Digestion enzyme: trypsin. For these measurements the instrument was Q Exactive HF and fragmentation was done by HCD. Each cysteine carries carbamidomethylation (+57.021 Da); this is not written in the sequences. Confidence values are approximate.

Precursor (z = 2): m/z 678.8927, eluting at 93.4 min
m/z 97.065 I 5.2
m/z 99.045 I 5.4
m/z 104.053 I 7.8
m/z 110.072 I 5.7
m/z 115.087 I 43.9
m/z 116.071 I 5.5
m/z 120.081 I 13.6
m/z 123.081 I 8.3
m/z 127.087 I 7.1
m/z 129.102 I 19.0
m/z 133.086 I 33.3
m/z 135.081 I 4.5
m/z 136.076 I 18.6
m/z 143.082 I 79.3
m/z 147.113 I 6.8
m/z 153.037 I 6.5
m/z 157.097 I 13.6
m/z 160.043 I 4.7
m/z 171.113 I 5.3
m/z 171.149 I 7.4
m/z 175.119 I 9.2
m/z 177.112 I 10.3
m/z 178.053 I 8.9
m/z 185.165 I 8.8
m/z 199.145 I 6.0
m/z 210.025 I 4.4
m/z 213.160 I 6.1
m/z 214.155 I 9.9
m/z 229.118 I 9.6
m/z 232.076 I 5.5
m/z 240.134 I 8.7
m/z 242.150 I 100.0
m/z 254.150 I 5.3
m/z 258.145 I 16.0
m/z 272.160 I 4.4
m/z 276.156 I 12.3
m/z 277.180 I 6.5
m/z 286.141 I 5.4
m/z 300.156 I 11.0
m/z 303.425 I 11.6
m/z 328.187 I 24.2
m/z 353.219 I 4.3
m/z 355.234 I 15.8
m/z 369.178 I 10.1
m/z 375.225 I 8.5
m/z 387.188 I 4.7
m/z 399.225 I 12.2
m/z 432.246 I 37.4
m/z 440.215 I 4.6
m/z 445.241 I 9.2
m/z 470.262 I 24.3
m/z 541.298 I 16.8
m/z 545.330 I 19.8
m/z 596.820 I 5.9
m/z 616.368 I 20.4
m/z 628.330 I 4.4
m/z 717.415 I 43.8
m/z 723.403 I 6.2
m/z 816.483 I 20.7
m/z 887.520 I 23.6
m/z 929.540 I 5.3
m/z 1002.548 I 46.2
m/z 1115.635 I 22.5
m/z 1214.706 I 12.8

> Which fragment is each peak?
115.087 a1
129.102 y1-H2O
143.082 b1
147.113 y1
157.097 GV internal
171.113 AV internal
185.165 VL-CO internal
213.160 VL internal
214.155 a2
229.118 LD internal
242.150 b2
254.150 AVT-H2O internal
258.145 y2-H2O
272.160 AVT internal
276.156 y2
286.141 DAV internal
300.156 LDA internal
328.187 VLD internal
355.234 b3
375.225 y3
387.188 DAVT internal
399.225 VLDA internal
432.246 y4
470.262 b4
541.298 b5
545.330 y5
616.368 y6
717.415 y7
723.403 b7-H2O
816.483 y8
887.520 y9
1002.548 y10
1115.635 y11
1214.706 y12

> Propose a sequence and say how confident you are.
{"[Carbamyl]-VVLDAVTALGVEK": "90%"}

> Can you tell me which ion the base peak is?
m/z 242.150 is due to b2, that is, the first 2 residues (VV), charge 1+.

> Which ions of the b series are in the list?
b1, b2, b3, b4 and b5.

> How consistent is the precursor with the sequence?
The error is +3.5 ppm, given a calculated m/z of 678.8903.